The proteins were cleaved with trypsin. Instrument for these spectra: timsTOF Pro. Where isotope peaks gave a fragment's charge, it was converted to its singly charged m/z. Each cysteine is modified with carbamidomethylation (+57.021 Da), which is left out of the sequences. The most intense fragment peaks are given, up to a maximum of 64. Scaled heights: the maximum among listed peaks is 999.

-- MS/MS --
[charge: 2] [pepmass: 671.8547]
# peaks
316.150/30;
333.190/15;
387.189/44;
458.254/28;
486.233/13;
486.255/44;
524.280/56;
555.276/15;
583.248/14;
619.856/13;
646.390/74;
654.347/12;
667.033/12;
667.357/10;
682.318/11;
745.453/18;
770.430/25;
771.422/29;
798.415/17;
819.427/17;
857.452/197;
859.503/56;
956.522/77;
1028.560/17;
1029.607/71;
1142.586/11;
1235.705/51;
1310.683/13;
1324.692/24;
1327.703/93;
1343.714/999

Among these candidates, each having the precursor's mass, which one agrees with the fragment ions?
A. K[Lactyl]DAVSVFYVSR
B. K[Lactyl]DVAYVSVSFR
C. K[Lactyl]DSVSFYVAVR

Option: A; peptide: K[Lactyl]DAVSVFYVSR. b and y ions with a match: 8 for A, 4 for B and 2 for C.

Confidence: 90%
Peaks accounted for:
* 857.452 = y7
* 956.522 = y8
* 524.280 = y4
* 486.255 = b4
* 387.189 = b3
* 316.150 = b2
* 819.427 = b7
* 555.276 = b5-H2O
* 654.347 = b6-H2O
* 1142.586 = y10